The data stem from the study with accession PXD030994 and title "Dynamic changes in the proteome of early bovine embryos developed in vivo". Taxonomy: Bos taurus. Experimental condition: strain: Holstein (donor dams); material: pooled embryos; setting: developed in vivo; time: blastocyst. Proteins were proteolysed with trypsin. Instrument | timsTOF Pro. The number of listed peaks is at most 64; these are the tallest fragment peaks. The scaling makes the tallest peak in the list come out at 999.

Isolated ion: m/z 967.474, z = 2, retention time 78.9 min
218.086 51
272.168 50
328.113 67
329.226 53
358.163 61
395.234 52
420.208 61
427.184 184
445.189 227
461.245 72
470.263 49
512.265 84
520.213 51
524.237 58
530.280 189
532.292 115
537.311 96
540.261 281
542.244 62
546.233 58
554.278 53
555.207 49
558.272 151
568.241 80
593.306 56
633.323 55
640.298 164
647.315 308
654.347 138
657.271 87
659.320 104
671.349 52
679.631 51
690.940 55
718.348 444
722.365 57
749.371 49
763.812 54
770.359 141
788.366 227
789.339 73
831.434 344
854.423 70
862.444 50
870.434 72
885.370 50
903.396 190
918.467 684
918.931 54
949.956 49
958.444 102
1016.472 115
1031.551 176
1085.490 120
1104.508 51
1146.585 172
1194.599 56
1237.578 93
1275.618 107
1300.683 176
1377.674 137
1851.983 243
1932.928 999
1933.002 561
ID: VEESITEDLSLADLM[Oxidation]PR
Chance of being right: 0.99
Chemical formula: C81H136N20O32S | Calculated mass: 1932.9350 Da | Share of listed intensity explained: 49% | Observed mass: 1932.933 Da
What each peak is:
272.17 y2
532.29 y4
647.32 y5
718.35 y6
831.43 y7
918.47 y8
1031.55 y9
1146.59 y10
1275.62 y11
358.16 b3
445.19 b4
558.27 b5
659.32 b6
788.37 b7
903.40 b8
1016.47 b9
427.18 b4-H2O
540.26 b5-H2O
770.36 b7-H2O
885.37 b8-H2O
1085.49 b10-H2O
530.28 a5